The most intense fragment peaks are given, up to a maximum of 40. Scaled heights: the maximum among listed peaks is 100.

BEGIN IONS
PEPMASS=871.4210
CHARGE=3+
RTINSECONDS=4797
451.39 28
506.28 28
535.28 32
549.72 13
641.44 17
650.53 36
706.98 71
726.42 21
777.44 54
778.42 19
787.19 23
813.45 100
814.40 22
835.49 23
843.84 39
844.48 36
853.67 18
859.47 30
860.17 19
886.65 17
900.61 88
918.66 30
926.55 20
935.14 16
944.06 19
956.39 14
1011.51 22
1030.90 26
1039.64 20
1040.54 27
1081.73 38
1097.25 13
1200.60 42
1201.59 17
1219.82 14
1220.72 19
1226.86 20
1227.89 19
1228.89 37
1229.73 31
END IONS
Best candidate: [TMTpro]-DDQNPHSSNIC[Carbamidomethyl]NISC[Carbamidomethyl]DK[TMTpro]
Reliability: almost certain
Competing matches: none found
Chemical formula: C93[13C]14H172N28[15N]4O39S2 | Calculated mass: 2611.2252 Da | Share of listed intensity explained: 72% | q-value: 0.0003 | Source protein: Alpha-lactalbumin (LALBA, P00711) | Position in protein: 82-98 | Organism: Bos taurus
Fragment ions: y4 at 813.45; b13²⁺ at 900.61; b10²⁺ at 706.98; b4 at 777.44; y7 at 1200.60; b12²⁺ at 843.84; b16²⁺ at 1081.73; b9²⁺ at 650.53; b2 at 535.28; y13²⁺ at 918.66; y1 at 451.39; b6²⁺ at 506.28; y6 at 1040.54; b11²⁺ at 787.19; b6 at 1011.51; y4 13C at 814.40; y3 at 726.42; y5 at 926.55; y15²⁺ at 1039.64; b14²⁺ at 944.06; b4 13C at 778.42; y7 13C at 1201.59; b9-H2O²⁺ at 641.44; b14-H2O²⁺ at 935.14; b7²⁺ at 549.72; y16²⁺ at 1097.25

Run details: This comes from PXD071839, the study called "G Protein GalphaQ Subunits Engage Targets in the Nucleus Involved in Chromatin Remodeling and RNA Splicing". organism=Homo sapiens. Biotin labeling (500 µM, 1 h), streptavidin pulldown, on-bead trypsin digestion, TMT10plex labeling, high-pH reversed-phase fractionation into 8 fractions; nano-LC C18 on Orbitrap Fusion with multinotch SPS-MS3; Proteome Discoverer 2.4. Sample details: strain: HEK293A; material: cells; extract: streptavidin pulldown of biotinylated proteins; multiplexed conditions: Galphaq(Q209L)-TurboID, Galphaq(wild type)-TurboID, TurboID-CaaX control. Proteolysis: trypsin. Spectra from Orbitrap Fusion, fragmentation method CID. Fragment tolerance: 0.5 m/z.